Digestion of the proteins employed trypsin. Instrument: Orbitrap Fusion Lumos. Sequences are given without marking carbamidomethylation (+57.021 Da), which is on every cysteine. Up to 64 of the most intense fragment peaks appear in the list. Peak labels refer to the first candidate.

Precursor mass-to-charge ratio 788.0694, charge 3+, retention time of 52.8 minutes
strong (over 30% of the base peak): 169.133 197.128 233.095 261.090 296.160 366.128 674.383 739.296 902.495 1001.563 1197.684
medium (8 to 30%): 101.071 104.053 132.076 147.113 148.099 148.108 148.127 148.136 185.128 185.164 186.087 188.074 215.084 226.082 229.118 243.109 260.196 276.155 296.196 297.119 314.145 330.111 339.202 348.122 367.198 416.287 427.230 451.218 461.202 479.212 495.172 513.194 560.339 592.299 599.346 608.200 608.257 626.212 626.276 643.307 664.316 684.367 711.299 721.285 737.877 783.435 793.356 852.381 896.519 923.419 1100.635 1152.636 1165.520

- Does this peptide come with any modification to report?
  No, there is none to report.

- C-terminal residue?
  Lysine, i.e. K.

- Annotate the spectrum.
  y1 (147.113), y2 (260.196), y4 (416.287), y6 (560.339), y7 (674.383), y9 (902.495), y10 (1001.563), y11 (1100.635), y12 (1197.684), y12++ (599.346), b2 (261.090), b3 (348.122), b5 (626.212), b6 (739.296), b7 (852.381), b8 (923.419), b10 (1165.520), b3-H2O (330.111), b5-H2O (608.200), b6-H2O (721.285), a2 (233.095), a6 (711.299), int PV-CO (169.133), int IA (185.128), int AN (186.087), int PV (197.128), int DI (229.118), int NQ (243.109), int PVV (296.196), int ANQ (314.145), int SYD (366.128), int IANQ (427.230), int SYDI (479.212), int ESYD (495.172), imm Q (101.071), imm M (104.053)

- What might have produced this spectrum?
  MESYDIIANQPVVIDNGSGVIK
Certainty: confident, 99%